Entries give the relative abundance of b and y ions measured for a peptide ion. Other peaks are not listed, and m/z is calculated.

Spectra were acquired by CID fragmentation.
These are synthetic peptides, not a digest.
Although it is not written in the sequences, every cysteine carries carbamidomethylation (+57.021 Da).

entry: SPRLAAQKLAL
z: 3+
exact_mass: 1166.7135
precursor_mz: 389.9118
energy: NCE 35
masses: [132.102,171.100,185.092,203.139,263.161,286.692,298.679,316.223,322.211,341.193,357.729,362.709,414.271,426.756,444.318,454.277,483.298,492.322,518.817,525.314,572.377,596.352,643.414,714.451,724.410,827.535,852.505]
heights: [180,13,45,70,258,38,382,97,261,40,98,194,4,46,245,83,265,129,1000,252,384,108,185,4,66,3,4]
ion: ["y1","b3 2+","b2","y2","b5 2+","y5 2+","b6 2+","y3","y6 2+","b3","y7 2+","b7 2+","y8 2+","b8 2+","y4","b4","b9 2+","y9 2+","b10 2+","b5","y5","b6","y6","y7","b7","y8","b8"]

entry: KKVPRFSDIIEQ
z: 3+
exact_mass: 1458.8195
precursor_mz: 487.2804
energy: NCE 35
masses: [147.076,178.636,227.163,257.197,276.119,305.213,356.266,389.203,422.264,453.318,479.777,502.287,504.261,536.319,552.788,592.861,602.322,609.419,617.314,657.382,666.370,704.346,756.488,843.520,851.415,958.547,1071.631]
heights: [80,1,2,3,75,1,4,16,3,1,14,5,1,173,2,685,5,2,1,1000,25,1,1,1,1,1,1]
ion: ["y1","b3 2+","b4 2+","b2","y2","b5 2+","b3","y3","b7 2+","b4","b8 2+","y4","y8 2+","b9 2+","y9 2+","b10 2+","y10 2+","b5","y5","b11 2+","y11 2+","y6","b6","b7","y7","b8","b9"]

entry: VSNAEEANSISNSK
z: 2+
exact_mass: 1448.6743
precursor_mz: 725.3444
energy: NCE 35
masses: [234.145,301.151,348.188,372.188,375.193,410.712,435.220,475.233,501.230,539.754,548.304,575.273,630.273,632.294,635.336,675.810,701.310,749.379,815.353,820.416,902.385,949.458,1015.469,1078.501,1102.501,1149.538,1216.544,1263.581,1303.576,1350.613]
heights: [77,30,164,141,3,5,1000,4,168,4,203,45,181,248,360,256,225,535,131,615,110,682,363,514,89,207,126,43,71,8]
ion: ["y2","b3","y3","b4","y7 2+","y8 2+","y4","y9 2+","b5","y10 2+","y5","y11 2+","b6","y12 2+","y6","y13 2+","b7","y7","b8","y8","b9","y9","b10","y10","b11","y11","b12","y12","b13","y13"]

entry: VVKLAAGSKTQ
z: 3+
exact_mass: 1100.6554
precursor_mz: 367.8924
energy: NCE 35
masses: [147.076,164.123,188.613,199.144,232.129,248.124,256.184,260.640,291.702,296.158,320.213,327.239,331.677,363.729,376.219,388.219,427.777,440.323,452.267,463.251,478.300,501.801,511.360,520.273,582.397,591.310,639.419,662.347,726.451,775.431,854.546]
heights: [14,1,1,103,18,14,17,65,112,45,18,6,5,1,32,6,6,14,1000,61,45,541,57,178,55,25,7,7,2,11,1]
ion: ["y1","b3 2+","y3 2+","b2","y4 2+","y2","b5 2+","y5 2+","b6 2+","y6 2+","b7 2+","b3","y7 2+","b8 2+","y3","y8 2+","b9 2+","b4","y9 2+","y4","b10 2+","y10 2+","b5","y5","b6","y6","b7","y7","b8","y8","b9"]

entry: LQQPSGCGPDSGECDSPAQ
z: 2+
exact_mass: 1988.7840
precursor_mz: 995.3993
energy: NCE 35
masses: [315.166,370.208,402.198,467.261,517.225,554.293,611.315,677.256,771.345,806.299,828.367,863.320,925.420,950.352,1040.447,1065.379,1127.479,1162.432,1184.500,1219.453,1313.543,1379.484,1436.505,1473.573,1523.537,1588.600,1620.590,1675.632,1748.649,1843.722]
heights: [170,184,115,7,30,140,86,269,428,69,231,260,12,238,231,16,267,213,79,562,422,174,291,126,22,272,737,1000,16,242]
ion: ["y3","b3","y4","b4","y5","b5","b6","y6","b7","y7","b8","y8","b9","y9","b10","y10","b11","y11","b12","y12","b13","y13","y14","b14","y15","b15","y16","b16","y17","b18"]

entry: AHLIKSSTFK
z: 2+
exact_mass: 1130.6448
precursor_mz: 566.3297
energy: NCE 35
masses: [209.103,282.187,285.150,294.181,322.187,349.198,369.219,395.229,435.271,462.282,482.261,493.277,530.811,563.366,569.293,650.398,697.388,737.430,810.472,838.478,923.556,985.547]
heights: [486,4,17,56,587,4,12,41,209,65,66,160,386,1,25,29,350,21,637,35,1000,184]
ion: ["b2","b5 2+","y5 2+","y2","b3","y6 2+","b7 2+","y3","b4","y8 2+","y4","b9 2+","y9 2+","b5","y5","b6","y6","b7","y7","b8","y8","b9"]

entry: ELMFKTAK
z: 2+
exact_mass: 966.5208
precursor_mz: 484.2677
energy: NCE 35
masses: [147.113,218.150,224.150,243.134,297.684,319.198,325.173,363.204,374.174,411.215,419.746,447.293,521.243,594.361,649.338,725.401,750.385,821.423,838.486]
heights: [92,47,7,223,25,227,14,360,74,57,570,357,43,750,33,1000,30,348,71]
ion: ["y1","y2","y4 2+","b2","y5 2+","y3","b5 2+","y6 2+","b3","b7 2+","y7 2+","y4","b4","y5","b5","y6","b6","b7","y7"]

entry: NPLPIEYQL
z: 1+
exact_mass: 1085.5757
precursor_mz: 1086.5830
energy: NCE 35
masses: [325.187,422.240,423.224,535.324,552.266,664.366,665.350,762.403,827.430,875.487,955.488,972.540]
heights: [21,11,20,68,17,137,7,1000,196,287,371,194]
ion: ["b3","b4","y3","b5","y4","b6","y5","y6","b7","y7","b8","y8"]

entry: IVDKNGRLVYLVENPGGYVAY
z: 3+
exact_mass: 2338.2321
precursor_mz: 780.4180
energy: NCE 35
masses: [253.118,314.177,328.187,352.187,392.227,448.769,456.282,498.303,515.250,570.325,572.271,579.835,627.346,629.293,636.377,685.911,726.346,750.433,783.447,807.454,840.389,855.981,856.954,884.491,885.465,896.531,913.002,942.486,969.431,994.534,995.600,1006.534,1044.068,1064.047,1068.500,1079.586,1113.581,1158.663,1181.584,1271.747,1344.647,1370.815,1443.715,1499.858,1556.800]
heights: [49,1,2,23,8,5,3,18,7,4,5,36,6,12,76,142,84,99,4,237,34,12,10,38,16,4,190,8,43,772,317,8,1000,9,27,609,3,7,10,2,10,2,1,1,1]
ion: ["y2","b6 2+","b3","y3","b7 2+","b8 2+","b4","b9 2+","y4","b5","y5","b10 2+","b6","y6","b11 2+","b12 2+","y7","b13 2+","b7","b14 2+","y8","b15 2+","y15 2+","b16 2+","y16 2+","b8","b17 2+","y17 2+","y9","b18 2+","b9","y18 2+","b19 2+","y19 2+","y10","b20 2+","y20 2+","b10","y11","b11","y12","b12","y13","b13","y14"]